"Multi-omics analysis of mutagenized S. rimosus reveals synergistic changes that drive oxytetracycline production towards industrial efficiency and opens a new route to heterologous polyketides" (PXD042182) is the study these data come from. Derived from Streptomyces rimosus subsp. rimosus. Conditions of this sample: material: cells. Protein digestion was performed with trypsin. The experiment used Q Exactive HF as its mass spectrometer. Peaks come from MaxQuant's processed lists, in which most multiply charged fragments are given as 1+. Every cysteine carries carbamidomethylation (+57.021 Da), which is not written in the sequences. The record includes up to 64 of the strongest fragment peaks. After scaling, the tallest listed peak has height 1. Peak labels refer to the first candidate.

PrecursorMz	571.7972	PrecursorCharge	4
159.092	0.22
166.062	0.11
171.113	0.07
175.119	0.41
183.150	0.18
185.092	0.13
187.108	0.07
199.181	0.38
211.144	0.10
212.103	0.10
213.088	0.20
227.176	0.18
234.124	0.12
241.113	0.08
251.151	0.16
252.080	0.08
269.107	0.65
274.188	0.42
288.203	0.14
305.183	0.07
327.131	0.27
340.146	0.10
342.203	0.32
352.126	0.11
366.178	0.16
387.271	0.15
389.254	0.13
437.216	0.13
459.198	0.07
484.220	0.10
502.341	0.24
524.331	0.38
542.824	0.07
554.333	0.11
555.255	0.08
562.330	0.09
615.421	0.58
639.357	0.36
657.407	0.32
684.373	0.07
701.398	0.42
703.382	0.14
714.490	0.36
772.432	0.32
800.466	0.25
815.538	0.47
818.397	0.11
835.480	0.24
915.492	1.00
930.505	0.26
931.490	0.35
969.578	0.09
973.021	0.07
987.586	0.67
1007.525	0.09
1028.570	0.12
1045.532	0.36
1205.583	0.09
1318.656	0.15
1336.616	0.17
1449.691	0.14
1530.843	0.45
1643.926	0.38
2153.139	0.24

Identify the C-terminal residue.
Arginine, symbol R.

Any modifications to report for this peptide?
No, none to report.

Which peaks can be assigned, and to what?
m/z 159.092: imm W
m/z 175.119: y1
m/z 241.113: a2
m/z 269.107: b2
m/z 288.203: y2
m/z 340.146: b3
m/z 387.271: y3
m/z 524.331: y4
m/z 639.357: y5
m/z 835.480: y7
m/z 973.021: y16++
m/z 1336.616: b11
m/z 1449.691: b12
m/z 1530.843: y13
m/z 1643.926: y14
m/z 2153.139: y18

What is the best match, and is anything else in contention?
* MHADWLAERPELPVDHVLR, probability 0.99

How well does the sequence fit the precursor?
That is an error of +0.6 ppm, since the calculated m/z is 571.7968.